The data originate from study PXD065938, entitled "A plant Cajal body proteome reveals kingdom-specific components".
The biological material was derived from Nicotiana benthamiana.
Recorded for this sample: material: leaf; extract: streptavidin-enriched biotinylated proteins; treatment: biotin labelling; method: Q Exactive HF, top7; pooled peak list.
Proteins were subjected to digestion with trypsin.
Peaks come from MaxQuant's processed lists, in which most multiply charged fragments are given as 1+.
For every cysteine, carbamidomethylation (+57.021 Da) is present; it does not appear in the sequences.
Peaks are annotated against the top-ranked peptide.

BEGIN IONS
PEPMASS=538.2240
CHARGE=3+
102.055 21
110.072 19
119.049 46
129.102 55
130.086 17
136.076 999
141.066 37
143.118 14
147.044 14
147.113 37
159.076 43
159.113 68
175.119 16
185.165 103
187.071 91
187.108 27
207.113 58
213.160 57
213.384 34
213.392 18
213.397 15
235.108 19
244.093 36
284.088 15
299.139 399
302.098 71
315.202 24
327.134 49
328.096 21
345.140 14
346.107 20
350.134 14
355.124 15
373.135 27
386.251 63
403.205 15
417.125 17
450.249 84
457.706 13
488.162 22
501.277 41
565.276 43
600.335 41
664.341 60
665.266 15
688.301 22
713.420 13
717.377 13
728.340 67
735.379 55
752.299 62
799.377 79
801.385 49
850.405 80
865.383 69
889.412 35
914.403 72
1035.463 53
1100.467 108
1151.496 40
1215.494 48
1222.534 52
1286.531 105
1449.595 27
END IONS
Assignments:
147.113,y1+ +K
450.249,y3+ +M(ox)R
565.276,y4+ +D
728.340,y5+ +Y
799.377,y6+ +A
914.403,y7+ +D
457.706,y7++
1100.467,y9+ +GE
1215.494,y10+ +D
1286.531,y11+ +A
1449.595,y12+ +Y
327.134,b2+ +YY
129.102,y1-H2O+
130.086,y1-NH3+
386.251,y3-CH4SO+
501.277,y4-CH4SO+
664.341,y5-CH4SO+
735.379,y6-CH4SO+
850.405,y7-CH4SO+
1151.496,y10-CH4SO+
1222.534,y11-CH4SO+
299.139,a2+
159.076,internal-AD-CO
187.071,internal-AD
207.113,internal-YA-CO
235.108,internal-YA
244.093,internal-ADG
284.088,internal-DGE-H2O
302.098,internal-DGE
350.134,internal-YAD
373.135,internal-ADGE
417.125,internal-DGED
102.055,immonium E
136.076,immonium Y
Putative peptide: YYADGEDAYDM(ox)RK [confident]
Chemical formula: C69H97N17O26S; Precursor mass error: -0.6 ppm; Matched intensity: 76%; Bond coverage: 10 of 12; Residues whose order the peaks leave open: G5-E6, M11-R12